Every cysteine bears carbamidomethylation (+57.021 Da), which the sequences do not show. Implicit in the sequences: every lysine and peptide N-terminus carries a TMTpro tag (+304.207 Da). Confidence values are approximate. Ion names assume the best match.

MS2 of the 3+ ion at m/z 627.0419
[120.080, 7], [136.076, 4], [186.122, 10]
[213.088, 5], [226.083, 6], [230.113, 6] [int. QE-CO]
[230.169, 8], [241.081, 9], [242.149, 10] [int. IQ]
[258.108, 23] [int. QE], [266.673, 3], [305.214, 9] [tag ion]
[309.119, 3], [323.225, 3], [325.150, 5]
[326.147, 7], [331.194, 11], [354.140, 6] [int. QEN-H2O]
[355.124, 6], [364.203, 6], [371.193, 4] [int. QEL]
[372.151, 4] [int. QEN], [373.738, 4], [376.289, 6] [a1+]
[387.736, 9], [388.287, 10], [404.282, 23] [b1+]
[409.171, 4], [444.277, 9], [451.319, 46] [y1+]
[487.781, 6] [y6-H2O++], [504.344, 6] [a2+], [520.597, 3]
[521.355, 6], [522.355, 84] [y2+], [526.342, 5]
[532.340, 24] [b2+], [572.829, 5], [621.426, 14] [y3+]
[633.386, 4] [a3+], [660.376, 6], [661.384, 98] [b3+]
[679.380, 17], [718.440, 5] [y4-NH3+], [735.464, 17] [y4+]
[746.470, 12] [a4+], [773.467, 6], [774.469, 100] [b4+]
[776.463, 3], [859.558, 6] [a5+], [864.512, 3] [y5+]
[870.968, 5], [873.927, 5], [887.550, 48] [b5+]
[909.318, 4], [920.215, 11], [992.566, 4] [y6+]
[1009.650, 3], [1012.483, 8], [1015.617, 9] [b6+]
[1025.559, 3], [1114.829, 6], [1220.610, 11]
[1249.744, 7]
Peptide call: VQELIQENVAK (confident)
Modifications: only the fixed ones | Calculated mass: 1878.1072 Da | Precursor mass error: -1.7 ppm | Explained intensity: 70% | Cleavages seen: 10 of 10 | Protein match: Myotubularin-related protein 13 (SBF2, Q86WG5) | Protein positions: 501-511 | Precursor neutral mass: 1878.104 Da | Stretches of unproven order: none

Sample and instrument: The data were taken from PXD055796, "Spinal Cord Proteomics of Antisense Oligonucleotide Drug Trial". Species sampled: Homo sapiens. Recorded for this sample: run type: fraction series; material: spinal cord tissue; extract: high-pH reversed-phase peptide fraction; fraction: 86. The sample was digested using trypsin. The fragmentation method was HCD, and the measurements were made on Orbitrap Astral.